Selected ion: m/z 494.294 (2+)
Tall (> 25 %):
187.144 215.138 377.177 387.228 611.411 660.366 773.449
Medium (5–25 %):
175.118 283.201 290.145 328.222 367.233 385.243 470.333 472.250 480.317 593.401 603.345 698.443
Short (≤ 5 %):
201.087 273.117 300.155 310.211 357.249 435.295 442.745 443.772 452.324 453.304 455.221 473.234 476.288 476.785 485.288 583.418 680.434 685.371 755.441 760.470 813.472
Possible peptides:
#1 TLLGLLSDR	near certain
Modifications: none; Elemental formula: C43H78N12O14; Explained intensity: 94%; Precursor neutral mass: 986.573 Da; Stretches of unproven order: none
Fragment assignments: 773.45 y7, 660.37 y6, 187.14 a2, 377.18 y3, 215.14 b2, 387.23 y7²⁺, 611.41 b6, 328.22 b3, 480.32 b5-H2O, 603.35 y5, 385.24 b4, 290.15 y2, 175.12 y1, 593.40 b6-H2O, 472.25 y4-H2O, 367.23 b4-H2O, 698.44 b7, 473.23 y4-NH3, 485.29 precursor-H2O²⁺, 310.21 b3-H2O, 443.77 y8²⁺, 813.47 b8, 680.43 b7-H2O, 273.12 y2-NH3, 583.42 a6, 357.25 a4, 755.44 y7-H2O

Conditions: Enzymatic digestion was performed using trypsin. The fragmentation method was CID, and the measurements were made on LTQ Orbitrap Velos.